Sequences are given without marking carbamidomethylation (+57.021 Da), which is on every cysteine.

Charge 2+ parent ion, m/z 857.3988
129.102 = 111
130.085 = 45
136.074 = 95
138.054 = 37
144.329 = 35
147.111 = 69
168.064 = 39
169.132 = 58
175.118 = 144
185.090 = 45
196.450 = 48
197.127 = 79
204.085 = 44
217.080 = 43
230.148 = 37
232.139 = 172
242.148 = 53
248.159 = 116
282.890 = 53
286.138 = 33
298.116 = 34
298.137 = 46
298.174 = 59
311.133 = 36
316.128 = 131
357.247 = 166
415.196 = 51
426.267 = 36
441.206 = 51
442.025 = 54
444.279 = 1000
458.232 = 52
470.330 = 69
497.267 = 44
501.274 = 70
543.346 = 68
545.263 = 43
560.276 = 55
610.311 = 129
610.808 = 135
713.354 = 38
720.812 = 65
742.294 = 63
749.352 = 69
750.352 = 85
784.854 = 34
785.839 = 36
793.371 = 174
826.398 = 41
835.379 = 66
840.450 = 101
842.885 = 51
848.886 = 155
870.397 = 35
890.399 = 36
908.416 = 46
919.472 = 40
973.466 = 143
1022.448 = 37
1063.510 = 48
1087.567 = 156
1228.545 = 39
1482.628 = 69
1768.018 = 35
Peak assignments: y_1 (175.118) | y_2 (232.139) | y_4 (458.232) | y_5 (545.263) | y_7 (793.371) | y_10 (1063.510) | y_11^2 (610.311) | y_13^2 (749.352) | b_2 (217.080) | b_9 (1022.448) | b_13 (1482.628) | y_4-NH3 (441.206) | y_8-NH3 (890.399) | imm Y (136.074) | y_11^2 isotope (610.808)
Proposed peptide: SEYDRGVNTFSPEGR
Confidence in the match: 99%
Other candidates: nothing close
Formula: C72H108N22O27
Matched intensity: 24%
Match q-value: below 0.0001
From protein: Proteasome subunit alpha type (PSMA5, A0A2R2YUM3)
Taxon: Sparus aurata

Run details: Origin (species): Sparus aurata. Enzymatic digestion was performed using trypsin. Mass spectrometer used: Q Exactive.